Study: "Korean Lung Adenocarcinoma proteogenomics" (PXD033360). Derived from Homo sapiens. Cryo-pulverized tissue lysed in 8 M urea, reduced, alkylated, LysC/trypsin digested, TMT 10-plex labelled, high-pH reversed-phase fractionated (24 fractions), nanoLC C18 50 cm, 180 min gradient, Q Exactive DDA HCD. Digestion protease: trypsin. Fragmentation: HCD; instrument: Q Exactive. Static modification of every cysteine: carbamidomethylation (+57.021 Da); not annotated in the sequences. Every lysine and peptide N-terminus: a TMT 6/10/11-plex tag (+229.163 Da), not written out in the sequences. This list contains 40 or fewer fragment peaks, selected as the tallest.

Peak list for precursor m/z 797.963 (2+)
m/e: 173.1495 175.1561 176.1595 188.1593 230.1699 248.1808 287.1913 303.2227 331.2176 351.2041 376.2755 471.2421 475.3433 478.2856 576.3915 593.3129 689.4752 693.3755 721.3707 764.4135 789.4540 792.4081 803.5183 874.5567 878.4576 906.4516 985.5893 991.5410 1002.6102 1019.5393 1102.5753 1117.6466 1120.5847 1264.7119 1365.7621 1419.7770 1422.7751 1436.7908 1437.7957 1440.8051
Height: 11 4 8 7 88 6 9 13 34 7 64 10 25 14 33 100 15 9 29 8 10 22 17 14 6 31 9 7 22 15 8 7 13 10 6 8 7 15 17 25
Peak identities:
376.2755  y1 +K
475.3433  y2 +V
576.3915  y3 +T
689.4752  y4 +L
803.5183  y5 +N
874.5567  y6 +A
1002.6102  y7 +Q
1117.6466  y8 +D
1264.7119  y9 +F
331.2176  b1 +T
478.2856  b2 +F
593.3129  b3 +D
721.3707  b4 +Q
792.4081  b5 +A
906.4516  b6 +N
1019.5393  b7 +L
1120.5847  b8 +T
985.5893  y7-NH3
1102.5753  b8-H2O
303.2227  a1
693.3755  a4
764.4135  a5
878.4576  a6
991.5410  a7
789.4540  precursor-NH3^2
230.1699  cleaved tag
Proposed peptide: TFDQANLTVK (0.99)
Chemical formula: C66[13C]8H121N15[15N]2O21 | Theoretical neutral mass: 1593.9132 Da | Share of listed intensity explained: 82% | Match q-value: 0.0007 | Protein match: Galectin-1 (LGALS1, P09382) | Residues: 91-100 | Measured neutral mass: 1593.911 Da | Specificity: one end was not made by the enzyme | Stretches of unproven order: none